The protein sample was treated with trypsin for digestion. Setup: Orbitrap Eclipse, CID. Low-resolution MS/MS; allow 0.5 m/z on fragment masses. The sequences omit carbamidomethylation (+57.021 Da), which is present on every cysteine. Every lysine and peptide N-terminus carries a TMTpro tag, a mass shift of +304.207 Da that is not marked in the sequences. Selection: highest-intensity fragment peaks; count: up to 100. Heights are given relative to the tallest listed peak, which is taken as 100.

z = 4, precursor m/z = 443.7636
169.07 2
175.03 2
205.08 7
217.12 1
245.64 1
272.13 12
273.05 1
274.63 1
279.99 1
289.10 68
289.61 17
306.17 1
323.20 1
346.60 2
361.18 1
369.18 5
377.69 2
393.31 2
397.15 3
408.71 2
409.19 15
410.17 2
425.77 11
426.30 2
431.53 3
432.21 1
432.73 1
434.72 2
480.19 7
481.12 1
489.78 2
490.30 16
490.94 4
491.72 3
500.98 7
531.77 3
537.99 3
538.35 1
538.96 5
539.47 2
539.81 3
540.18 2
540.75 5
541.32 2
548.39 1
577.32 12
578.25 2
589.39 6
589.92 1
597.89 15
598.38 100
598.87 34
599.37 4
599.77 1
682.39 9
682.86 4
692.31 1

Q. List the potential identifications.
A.
1. KLETDPAHPR	99%

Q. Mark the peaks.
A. 598.38 b5++, 289.10 y5++, 490.30 b3++, 409.19 y3, 272.13 y2, 577.32 y5, 425.77 b2++, 682.39 b7++, 480.19 y4, 205.08 y3++, 369.18 b1++, 397.15 y7++, 578.25 y5 13C, 410.17 y3 13C, 481.12 y4 13C

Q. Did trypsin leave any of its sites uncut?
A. Missed cleavages: 1; C-terminal to K1.